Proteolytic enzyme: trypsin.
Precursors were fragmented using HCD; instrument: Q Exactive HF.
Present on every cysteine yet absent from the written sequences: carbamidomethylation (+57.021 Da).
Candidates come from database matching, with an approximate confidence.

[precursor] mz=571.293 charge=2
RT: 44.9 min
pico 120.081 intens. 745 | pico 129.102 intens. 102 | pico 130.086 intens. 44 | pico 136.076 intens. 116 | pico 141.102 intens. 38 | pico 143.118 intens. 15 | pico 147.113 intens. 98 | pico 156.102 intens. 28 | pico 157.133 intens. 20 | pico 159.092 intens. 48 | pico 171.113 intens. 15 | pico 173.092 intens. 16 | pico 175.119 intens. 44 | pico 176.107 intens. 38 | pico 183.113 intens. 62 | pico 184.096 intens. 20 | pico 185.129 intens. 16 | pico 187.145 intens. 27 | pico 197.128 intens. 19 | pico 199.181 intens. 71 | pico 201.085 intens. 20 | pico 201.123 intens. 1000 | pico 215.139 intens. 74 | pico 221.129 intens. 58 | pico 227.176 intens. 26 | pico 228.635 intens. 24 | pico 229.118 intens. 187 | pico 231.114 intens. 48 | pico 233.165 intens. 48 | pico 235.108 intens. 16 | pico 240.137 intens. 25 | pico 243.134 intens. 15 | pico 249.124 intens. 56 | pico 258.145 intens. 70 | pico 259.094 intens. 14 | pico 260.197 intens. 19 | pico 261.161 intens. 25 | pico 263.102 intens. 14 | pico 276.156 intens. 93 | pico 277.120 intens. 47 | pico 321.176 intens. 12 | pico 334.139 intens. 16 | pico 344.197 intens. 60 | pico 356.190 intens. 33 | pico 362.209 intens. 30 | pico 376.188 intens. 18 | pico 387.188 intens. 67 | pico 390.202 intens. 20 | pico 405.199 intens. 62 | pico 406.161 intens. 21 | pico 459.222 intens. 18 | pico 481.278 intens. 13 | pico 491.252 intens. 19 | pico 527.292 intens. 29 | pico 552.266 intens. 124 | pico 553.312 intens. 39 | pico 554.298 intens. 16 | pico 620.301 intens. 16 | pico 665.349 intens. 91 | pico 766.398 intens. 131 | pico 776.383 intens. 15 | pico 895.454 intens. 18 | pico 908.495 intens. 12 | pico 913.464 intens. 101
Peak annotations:
147.113,y1
276.156,y2
405.199,y3
552.266,y4
665.349,y5
766.398,y6
913.464,y7
229.118,b2
376.188,b3
129.102,y1-18
130.086,y1-17
258.145,y2-18
387.188,y3-18
895.454,y7-18
459.222,b4-18
201.123,a2
187.145,internal TL-28
197.128,internal TL-18
215.139,internal TL
221.129,internal FT-28
231.114,internal FT-18
233.165,internal LF-28
249.124,internal FT
259.094,internal EE
261.161,internal LF
277.120,internal FE
344.197,internal LFT-18
362.209,internal LFT
390.202,internal LFE
406.161,internal FEE
491.252,internal TLFE
120.081,Imm-F
Sequence: DLFTLFEEK (0.70); alternatively DIFTLFEEK (0.30)
I/L variants: identical fragment masses.
Neutral mass: 1140.571 Da